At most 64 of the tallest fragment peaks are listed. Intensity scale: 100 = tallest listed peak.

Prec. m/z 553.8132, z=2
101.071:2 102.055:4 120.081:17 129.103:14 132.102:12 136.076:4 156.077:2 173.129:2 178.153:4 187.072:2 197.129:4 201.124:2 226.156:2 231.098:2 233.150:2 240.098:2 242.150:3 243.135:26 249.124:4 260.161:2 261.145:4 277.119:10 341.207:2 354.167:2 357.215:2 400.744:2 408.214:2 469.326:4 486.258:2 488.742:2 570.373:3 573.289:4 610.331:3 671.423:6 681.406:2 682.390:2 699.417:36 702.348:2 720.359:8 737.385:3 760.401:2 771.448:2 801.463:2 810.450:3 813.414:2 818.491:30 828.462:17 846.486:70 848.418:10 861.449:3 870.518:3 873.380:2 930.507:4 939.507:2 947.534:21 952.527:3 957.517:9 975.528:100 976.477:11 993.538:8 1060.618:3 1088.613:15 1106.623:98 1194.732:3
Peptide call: KRLATEFEL
How sure: near certain
Calculated monoisotopic mass: 1105.6132 Da | Share of listed intensity explained: 73% | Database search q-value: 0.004 | Protein: CCR4-NOT transcription complex subunit 1 (CNOT1, A5YKK6) | Protein positions: 1521-1529 | Organism: Homo sapiens | Neutral mass: 1105.612 Da
Labelled peaks: b8 at 975.528 | parent at 1106.623 | b7 at 846.486 | b6 at 699.417 | a7 at 818.491 | y2-H2O at 243.135 | a8 at 947.534 | immonium F at 120.081 | y1 at 132.102 | internal EF at 277.119 | b8-H2O at 957.517 | a6 at 671.423 | immonium E at 102.055 | b4 at 469.326 | internal EF-CO at 249.124 | y2 at 261.145 | b5 at 570.373 | y3 at 408.214 | b6-H2O at 681.406 | b6-NH3 at 682.390 | internal TE at 231.098 | b6-H2O++ at 341.207
Likely also present: KEVESFQQL (2+, m/z 554.29): y2 at 260.161 | b3 at 357.215 | b4 at 486.258 | b5 at 573.289 | b6 at 720.359 | b7 at 848.418 | b8 at 976.477

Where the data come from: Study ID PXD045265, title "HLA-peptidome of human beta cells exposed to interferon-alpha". Biological source: Homo sapiens. Sample details: strain: ECN90 beta-cell line; material: pancreatic beta cells; treatment: interferon-alpha; fraction: odd HPLC fractions pool. Prep note: protease digestion skipped. These spectra were measured on Q Exactive HF.